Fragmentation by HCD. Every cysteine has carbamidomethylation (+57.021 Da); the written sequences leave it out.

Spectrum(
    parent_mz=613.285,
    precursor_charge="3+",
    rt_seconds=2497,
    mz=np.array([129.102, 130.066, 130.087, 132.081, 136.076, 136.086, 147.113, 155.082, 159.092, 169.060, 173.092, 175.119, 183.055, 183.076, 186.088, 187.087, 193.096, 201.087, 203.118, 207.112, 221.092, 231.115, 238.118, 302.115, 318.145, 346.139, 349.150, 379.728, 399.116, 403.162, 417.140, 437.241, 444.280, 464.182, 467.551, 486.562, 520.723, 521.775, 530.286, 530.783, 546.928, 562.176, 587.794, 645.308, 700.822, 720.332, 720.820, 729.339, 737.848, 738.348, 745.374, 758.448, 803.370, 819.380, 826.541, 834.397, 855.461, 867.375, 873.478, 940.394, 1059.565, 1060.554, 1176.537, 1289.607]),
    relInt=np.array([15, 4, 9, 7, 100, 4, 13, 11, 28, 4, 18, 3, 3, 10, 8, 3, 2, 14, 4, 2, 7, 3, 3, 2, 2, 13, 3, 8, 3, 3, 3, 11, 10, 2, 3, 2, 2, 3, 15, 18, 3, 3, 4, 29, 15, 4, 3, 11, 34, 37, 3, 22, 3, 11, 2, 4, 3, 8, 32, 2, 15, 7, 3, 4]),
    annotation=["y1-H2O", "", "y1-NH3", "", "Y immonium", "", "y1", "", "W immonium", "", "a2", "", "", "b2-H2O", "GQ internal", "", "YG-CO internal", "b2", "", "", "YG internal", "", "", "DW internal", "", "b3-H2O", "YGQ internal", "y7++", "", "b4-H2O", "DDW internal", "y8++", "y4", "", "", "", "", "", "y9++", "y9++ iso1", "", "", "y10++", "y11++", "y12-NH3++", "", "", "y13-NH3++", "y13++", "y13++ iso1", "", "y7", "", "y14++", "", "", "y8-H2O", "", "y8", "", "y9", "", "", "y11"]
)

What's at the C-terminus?
Lysine [K].

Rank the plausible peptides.
- EAYGQDDWN[+0.9840]GTRPSLK (99%)

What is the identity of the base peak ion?
At m/z 136.076: Y immonium, corresponding to the immonium ion of tyrosine.

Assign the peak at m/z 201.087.
The ion b2 accounts for m/z 201.087: the first 2 residues (EA), charge 1+.

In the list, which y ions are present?
y1, y4, y7, y8, y9, y10, y11, y13 and y14.

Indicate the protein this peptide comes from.
KH domain-containing, RNA-binding, signal transduction-associated protein 1 (KHDRBS1, Q07666), residues 409 to 424.